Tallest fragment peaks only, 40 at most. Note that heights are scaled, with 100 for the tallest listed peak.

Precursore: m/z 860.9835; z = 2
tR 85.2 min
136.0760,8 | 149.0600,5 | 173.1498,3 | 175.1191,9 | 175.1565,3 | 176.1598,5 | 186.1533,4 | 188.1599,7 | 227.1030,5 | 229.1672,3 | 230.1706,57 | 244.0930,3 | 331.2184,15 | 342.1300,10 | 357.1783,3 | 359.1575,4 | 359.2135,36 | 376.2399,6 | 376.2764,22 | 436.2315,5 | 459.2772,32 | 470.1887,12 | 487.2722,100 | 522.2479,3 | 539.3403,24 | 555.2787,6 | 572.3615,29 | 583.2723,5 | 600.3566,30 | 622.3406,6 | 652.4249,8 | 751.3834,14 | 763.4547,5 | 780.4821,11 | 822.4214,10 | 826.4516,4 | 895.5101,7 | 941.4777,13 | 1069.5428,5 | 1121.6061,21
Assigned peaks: y1 = 376.2764, y2 = 539.3403, y3 = 652.4249, y4 = 780.4821, y5 = 895.5101, y7 = 1121.6061, b1 = 359.2135, b2 = 487.2722, b3 = 600.3566, b5 = 826.4516, b6 = 941.4777, b7 = 1069.5428, y4-NH3 = 763.4547, a1 = 331.2184, a2 = 459.2772, a3 = 572.3615, int. PE = 227.1030, int. DQ = 244.0930, int. PED = 342.1300, int. DQL = 357.1783, int. PEDQ = 470.1887, int. PEDQL = 583.2723, imm Y = 136.0760, cleaved tag = 230.1706
Leading candidate: [TMT6plex]-EQIPEDQLYK[TMT6plex] (0.99)
PTMs: a TMT 6/10/11-plex tag on the N-terminus and a TMT 6/10/11-plex tag on K10
Calculated monoisotopic mass: 1719.9449 Da
Share of listed intensity explained: 83%
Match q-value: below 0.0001
Source protein: Calcium-transporting ATPase (Atp2b3, Q0VF55)
Location: 563-572
Taxon: Mus musculus
Measured neutral mass: 1719.952 Da
Residues whose order the peaks leave open: P4-E5

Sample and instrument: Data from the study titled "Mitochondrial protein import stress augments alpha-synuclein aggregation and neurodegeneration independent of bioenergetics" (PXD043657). In terms of species, the sample is from Mus musculus. Conditions of this sample: material: spinal cord, Triton X-100 insoluble fraction; extract: 0.5% Triton X-100 insoluble fraction. Protease: trypsin. Tandem mass spectra were obtained on Orbitrap Fusion Lumos.